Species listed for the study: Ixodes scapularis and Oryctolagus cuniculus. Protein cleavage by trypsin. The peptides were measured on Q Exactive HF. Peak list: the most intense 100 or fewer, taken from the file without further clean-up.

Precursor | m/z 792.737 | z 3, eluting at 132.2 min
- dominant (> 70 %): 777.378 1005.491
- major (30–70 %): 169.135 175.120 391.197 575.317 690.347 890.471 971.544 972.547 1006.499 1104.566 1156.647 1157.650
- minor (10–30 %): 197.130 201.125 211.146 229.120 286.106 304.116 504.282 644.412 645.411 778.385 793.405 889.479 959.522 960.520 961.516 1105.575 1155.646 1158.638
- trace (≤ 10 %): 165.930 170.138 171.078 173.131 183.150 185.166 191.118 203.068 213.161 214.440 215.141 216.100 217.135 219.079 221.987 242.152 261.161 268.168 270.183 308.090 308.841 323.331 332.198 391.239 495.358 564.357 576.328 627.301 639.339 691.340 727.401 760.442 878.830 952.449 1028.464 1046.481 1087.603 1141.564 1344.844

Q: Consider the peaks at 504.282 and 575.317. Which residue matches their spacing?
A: The two peaks differ by 71.035; this matches alanine (A), residue mass 71.037.

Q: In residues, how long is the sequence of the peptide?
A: It has 22 residues.

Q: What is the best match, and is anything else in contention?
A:
1) SDTIDLADQSLLVDISDALSER	very high, 99%

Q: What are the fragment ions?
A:
173.131	int SL-CO
175.120	y1
185.166	int LV-CO
197.130	int TI-H2O
201.125	int SL
203.068	b2
213.161	int LV
215.141	int TI
216.100	int QS
229.120	int ID
286.106	b3-H2O
304.116	b3
391.197	y3
504.282	y4
575.317	y5
627.301	b6-H2O
690.347	y6
777.378	y7
778.385	y7 13C
890.471	y8
1005.491	y9
1006.499	y9 13C
1028.464	b10-H2O
1046.481	b10
1104.566	y10
1105.575	y10 13C

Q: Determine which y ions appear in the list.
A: y1, y3, y4, y5, y6, y7, y8, y9 and y10.

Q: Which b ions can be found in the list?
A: b2, b3 and b10.